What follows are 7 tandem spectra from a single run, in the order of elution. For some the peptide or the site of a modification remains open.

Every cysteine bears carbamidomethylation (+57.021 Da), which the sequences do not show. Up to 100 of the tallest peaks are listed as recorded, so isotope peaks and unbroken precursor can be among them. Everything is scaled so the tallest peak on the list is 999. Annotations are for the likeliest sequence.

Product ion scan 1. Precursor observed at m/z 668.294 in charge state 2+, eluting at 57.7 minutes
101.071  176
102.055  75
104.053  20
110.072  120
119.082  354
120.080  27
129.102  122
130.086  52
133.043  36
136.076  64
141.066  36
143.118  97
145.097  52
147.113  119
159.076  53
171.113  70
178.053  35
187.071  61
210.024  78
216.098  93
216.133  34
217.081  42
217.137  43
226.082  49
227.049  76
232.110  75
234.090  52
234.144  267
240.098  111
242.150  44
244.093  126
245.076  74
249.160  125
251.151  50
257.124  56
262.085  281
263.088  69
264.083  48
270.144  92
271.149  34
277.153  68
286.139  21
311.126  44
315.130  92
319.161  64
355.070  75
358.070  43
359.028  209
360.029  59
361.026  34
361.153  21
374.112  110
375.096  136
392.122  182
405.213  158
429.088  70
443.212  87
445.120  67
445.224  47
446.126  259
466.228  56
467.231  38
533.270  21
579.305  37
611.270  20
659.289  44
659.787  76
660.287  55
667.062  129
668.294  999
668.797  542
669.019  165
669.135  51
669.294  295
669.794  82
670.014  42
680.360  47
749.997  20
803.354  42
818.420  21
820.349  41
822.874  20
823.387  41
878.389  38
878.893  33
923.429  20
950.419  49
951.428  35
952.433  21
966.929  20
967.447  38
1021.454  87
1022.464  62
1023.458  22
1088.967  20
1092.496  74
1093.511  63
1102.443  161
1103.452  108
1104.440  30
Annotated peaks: 147.113 is y1, 234.144 is y2, 803.354 is y7, 950.419 is y8, 1021.454 is y9, 1092.496 is y10, 611.270 is y11++, 244.093 is b2, 315.130 is b3, 1102.443 is b10, 129.102 is y1-H2O, 130.086 is y1-NH3, 216.133 is y2-H2O, 226.082 is b2-H2O, 216.098 is a2, 659.289 is precursor-H2O++, 659.787 is precursor-NH3++, 668.294 is precursor++, 102.055 is immonium E, 104.053 is immonium M, 120.080 is immonium F, 660.287 is precursor-NH3++ iso1, 668.797 is precursor++ iso1, 669.294 is precursor++ iso2, 669.794 is precursor++ iso3, 951.428 is y8 iso1, 952.433 is y8 iso2, 1022.464 is y9 iso1, 1023.458 is y9 iso2, 1103.452 is b10 iso1
Ranked matches:
1. NEAAFLSMTDSK with a sodium ion in place of a proton (+21.982 Da) (unlocalised), 0.90
Species: Homo sapiens

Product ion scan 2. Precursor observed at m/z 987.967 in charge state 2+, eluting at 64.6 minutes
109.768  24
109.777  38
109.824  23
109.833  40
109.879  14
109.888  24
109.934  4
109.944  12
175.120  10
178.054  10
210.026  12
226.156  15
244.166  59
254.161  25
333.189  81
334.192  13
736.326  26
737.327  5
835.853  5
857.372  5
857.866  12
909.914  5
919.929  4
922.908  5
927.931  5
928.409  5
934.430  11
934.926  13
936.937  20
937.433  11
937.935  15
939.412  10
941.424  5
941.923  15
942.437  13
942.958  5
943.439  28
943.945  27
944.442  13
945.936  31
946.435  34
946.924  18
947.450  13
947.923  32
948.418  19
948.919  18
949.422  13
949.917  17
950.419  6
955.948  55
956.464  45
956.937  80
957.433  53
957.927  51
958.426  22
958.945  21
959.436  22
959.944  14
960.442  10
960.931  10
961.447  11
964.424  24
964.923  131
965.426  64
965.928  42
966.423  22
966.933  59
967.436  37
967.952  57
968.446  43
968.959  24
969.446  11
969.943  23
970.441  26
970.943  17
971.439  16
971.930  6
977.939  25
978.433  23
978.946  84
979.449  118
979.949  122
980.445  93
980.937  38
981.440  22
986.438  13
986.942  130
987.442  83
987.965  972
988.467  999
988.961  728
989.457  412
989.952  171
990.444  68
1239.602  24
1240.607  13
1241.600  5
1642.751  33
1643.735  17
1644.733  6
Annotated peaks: none made
Ranked matches: no reliable match

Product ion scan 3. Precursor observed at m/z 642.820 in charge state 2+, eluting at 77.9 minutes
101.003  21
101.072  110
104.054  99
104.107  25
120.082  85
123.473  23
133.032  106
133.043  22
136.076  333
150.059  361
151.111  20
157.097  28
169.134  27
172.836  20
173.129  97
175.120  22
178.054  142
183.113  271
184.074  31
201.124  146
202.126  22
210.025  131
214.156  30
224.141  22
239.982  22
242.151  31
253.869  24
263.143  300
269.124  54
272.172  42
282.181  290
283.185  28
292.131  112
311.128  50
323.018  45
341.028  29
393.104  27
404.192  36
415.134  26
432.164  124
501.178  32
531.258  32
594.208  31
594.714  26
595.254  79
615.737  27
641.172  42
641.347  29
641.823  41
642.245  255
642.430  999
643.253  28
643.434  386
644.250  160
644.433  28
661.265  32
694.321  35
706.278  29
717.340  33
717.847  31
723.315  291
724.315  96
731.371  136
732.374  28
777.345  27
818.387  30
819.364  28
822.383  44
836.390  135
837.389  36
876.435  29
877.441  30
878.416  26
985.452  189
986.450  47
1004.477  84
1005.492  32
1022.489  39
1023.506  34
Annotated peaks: 150.059 is y1, 263.143 is y2, 717.340 is y5, 985.452 is y8, 201.124 is b2, 731.371 is b7, 1022.489 is b9, 183.113 is b2-H2O, 282.181 is b3-H2O, 876.435 is b8-H2O, 1004.477 is b9-H2O, 173.129 is a2, 214.156 is int(QL-CO), 242.151 is int(QL), 269.124 is int(PGN), 292.131 is int(YQ), 595.254 is int(PGNYY), 723.315 is int(PGNYYQ), 101.072 is immonium Q, 104.054 is immonium M, 136.076 is immonium Y, 202.126 is b2 iso1, 283.185 is b3-H2O iso1, 724.315 is int(PGNYYQ) iso1, 732.374 is b7 iso1, 877.441 is b8-H2O iso1, 986.450 is y8 iso1
Ranked matches:
1. VTVPGNYYQLM, 0.99
Molecular formula: C59H89N13O17S
Theoretical neutral mass: 1283.6220 Da
Species: Homo sapiens
Specificity: one end was not made by the enzyme

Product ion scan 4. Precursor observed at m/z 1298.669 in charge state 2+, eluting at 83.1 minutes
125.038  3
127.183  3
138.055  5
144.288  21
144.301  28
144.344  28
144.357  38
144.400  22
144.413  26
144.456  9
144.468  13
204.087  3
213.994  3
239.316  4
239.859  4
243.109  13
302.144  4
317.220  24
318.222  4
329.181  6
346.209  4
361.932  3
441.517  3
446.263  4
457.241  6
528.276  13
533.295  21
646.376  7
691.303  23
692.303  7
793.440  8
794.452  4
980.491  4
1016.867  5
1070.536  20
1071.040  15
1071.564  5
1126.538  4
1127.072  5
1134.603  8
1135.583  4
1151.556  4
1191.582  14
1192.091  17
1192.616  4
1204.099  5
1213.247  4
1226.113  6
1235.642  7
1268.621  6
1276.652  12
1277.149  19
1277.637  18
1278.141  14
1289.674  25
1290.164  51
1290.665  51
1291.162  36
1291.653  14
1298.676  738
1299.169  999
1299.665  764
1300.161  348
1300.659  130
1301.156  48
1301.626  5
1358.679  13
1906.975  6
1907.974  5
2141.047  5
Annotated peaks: 317.220 is y3, 446.263 is y4, 533.295 is y5, 646.376 is y6, 793.440 is y7, 1134.603 is y11, 1235.642 is y12, 1070.536 is y20++, 1191.582 is y22++, 329.181 is b3, 457.241 is b4, 691.303 is b6, 1289.674 is precursor-H2O++, 1290.164 is precursor-NH3++, 318.222 is y3 iso1, 692.303 is b6 iso1, 1071.040 is y20++ iso1, 1192.091 is y22++ iso1, 1290.665 is precursor-NH3++ iso1, 1291.162 is precursor-NH3++ iso2, 1291.653 is precursor-NH3++ iso3
Ranked matches:
1. TLNQPDSQLQLTTGNGLFLSEGLK + a sodium ion in place of a proton (+21.982 Da) (site open), 0.40
2. anything else, 0.60

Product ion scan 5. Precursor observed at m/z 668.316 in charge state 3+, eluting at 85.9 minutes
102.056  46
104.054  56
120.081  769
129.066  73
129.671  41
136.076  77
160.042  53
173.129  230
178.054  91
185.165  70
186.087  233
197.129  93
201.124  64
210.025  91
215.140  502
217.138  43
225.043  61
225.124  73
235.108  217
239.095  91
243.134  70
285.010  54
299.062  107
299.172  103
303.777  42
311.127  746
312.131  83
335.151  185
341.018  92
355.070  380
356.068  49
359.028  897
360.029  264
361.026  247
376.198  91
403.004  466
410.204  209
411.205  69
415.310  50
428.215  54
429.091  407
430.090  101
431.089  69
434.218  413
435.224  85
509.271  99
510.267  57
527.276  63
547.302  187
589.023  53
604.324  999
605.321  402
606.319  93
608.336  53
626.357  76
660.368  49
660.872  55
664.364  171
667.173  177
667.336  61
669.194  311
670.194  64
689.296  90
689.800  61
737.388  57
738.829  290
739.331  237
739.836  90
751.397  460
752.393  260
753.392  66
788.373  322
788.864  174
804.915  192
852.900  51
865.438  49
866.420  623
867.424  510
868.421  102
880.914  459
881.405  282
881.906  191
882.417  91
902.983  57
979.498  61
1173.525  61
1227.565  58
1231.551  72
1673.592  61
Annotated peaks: 335.151 is y2, 434.218 is y3, 547.302 is y4, 604.324 is y5, 751.397 is y6, 376.198 is y6++, 866.420 is y7, 979.498 is y8, 689.296 is y11++, 738.829 is y12++, 788.373 is y13++, 880.914 is y15++, 243.134 is b2, 428.215 is b4, 527.276 is b5, 626.357 is b6, 225.124 is b2-H2O, 410.204 is b4-H2O, 509.271 is b5-H2O, 608.336 is b6-H2O, 102.056 is a1, 215.140 is a2, 173.129 is int(SL-CO), 186.087 is int(GQ), 201.124 is int(SL), 299.172 is int(LGQ), 120.081 is immonium F, 411.205 is b4-H2O iso1, 435.224 is y3 iso1, 689.800 is y11++ iso1, 739.331 is y12++ iso1, 739.836 is y12++ iso2, 752.393 is y6 iso1, 753.392 is y6 iso2, 867.424 is y7 iso1, 868.421 is y7 iso2
Ranked matches:
1. ELGQVVECSLDFGLVCR + a sodium ion in place of a proton (+21.982 Da) (site open), 0.90
Species: Homo sapiens

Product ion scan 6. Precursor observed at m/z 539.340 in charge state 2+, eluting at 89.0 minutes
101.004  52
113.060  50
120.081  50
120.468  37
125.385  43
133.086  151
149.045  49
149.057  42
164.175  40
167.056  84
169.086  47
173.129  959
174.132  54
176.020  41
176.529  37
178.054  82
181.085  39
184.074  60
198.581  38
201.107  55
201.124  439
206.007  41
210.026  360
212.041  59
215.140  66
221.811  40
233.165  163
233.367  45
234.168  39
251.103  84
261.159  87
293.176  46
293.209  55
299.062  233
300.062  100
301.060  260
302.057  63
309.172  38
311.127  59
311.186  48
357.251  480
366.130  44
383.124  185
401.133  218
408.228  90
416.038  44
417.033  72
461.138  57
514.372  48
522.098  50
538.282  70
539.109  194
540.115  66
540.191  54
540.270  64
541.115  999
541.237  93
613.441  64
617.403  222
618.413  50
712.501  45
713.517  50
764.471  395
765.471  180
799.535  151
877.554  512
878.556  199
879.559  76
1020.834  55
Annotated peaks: 357.251 is y3, 617.403 is y5, 764.471 is y6, 877.554 is y7, 201.124 is b2, 173.129 is a2, 408.228 is int(IFF), 120.081 is immonium F, 174.132 is a2 iso1, 765.471 is y6 iso1, 878.556 is y7 iso1, 879.559 is y7 iso2
Ranked matches:
1. SIIFFLPLK, 0.95
Molecular formula: C56H88N10O11
Theoretical neutral mass: 1076.6634 Da
Species: Homo sapiens
Specificity: one end was not made by the enzyme

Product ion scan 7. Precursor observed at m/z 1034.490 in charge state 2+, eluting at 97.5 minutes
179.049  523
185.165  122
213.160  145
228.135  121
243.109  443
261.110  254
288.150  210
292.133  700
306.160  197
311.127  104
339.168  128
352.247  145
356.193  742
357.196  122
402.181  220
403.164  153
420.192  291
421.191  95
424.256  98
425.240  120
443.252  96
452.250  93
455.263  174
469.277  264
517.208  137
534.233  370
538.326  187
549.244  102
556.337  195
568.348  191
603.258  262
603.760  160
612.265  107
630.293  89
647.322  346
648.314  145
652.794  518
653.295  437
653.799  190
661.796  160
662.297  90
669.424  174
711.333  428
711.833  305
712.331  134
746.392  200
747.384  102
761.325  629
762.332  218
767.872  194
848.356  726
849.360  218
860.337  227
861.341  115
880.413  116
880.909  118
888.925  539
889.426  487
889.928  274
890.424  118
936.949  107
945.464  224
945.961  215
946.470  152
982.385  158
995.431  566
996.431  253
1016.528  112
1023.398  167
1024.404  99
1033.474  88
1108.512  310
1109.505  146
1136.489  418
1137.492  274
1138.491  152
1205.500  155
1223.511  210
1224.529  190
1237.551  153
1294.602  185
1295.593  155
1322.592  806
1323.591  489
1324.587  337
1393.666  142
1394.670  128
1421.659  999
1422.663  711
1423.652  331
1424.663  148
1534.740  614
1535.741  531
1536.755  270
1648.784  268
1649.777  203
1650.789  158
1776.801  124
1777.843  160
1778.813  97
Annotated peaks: 179.049 is y1, 292.133 is y2, 420.192 is y3, 534.233 is y4, 647.322 is y5, 746.392 is y6, 288.150 is b2, 860.337 is b7, 1023.398 is b8, 1136.489 is b9, 1223.511 is b10, 612.265 is b10++, 1322.592 is b11, 661.796 is b11++, 1421.659 is b12, 711.333 is b12++, 1534.740 is b13, 767.872 is b13++, 1648.784 is b14, 888.925 is b15++, 945.464 is b16++, 402.181 is y3-H2O, 403.164 is y3-NH3, 517.208 is y4-NH3, 630.293 is y5-NH3, 1205.500 is b10-H2O, 603.258 is b10-H2O++, 652.794 is b11-H2O++, 880.413 is b15-NH3++, 936.949 is b16-NH3++, 1294.602 is a11, 1393.666 is a12, 185.165 is int(VL-CO), 213.160 is int(VL), 228.135 is int(LN), 243.109 is int(NQ), 356.193 is int(LNQ), 455.263 is int(VLNQ), 469.277 is int(LNQL), 357.196 is int(LNQ) iso1, 421.191 is y3 iso1, 603.760 is b10-H2O++ iso1, 653.295 is b11-H2O++ iso1, 653.799 is b11-H2O++ iso2, 662.297 is b11++ iso1, 711.833 is b12++ iso1, 712.331 is b12++ iso2, 861.341 is b7 iso1, 880.909 is b15-NH3++ iso1, 889.426 is b15++ iso1, 889.928 is b15++ iso2, 890.424 is b15++ iso3, 945.961 is b16++ iso1, 946.470 is b16++ iso2, 1024.404 is b8 iso1, 1137.492 is b9 iso1, 1138.491 is b9 iso2, 1323.591 is b11 iso1, 1324.587 is b11 iso2, 1394.670 is a12 iso1, 1422.663 is b12 iso1, 1535.741 is b13 iso1, 1536.755 is b13 iso2, 1649.777 is b14 iso1, 1650.789 is b14 iso2
Ranked matches:
1. RMPCAEDYLSVVLNQLC, 0.99
Molecular formula: C87H142N24O28S3
Theoretical neutral mass: 2066.9588 Da
Species: Homo sapiens
Specificity: one end was not made by the enzyme

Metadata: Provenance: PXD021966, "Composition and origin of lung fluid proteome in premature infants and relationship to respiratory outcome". This sample is of Homo sapiens origin. Recorded for this sample: material: tracheal aspirate; clinical group: intubated premature infant with lung injury. enzyme=trypsin. Instrument = Q Exactive; fragmentation = HCD.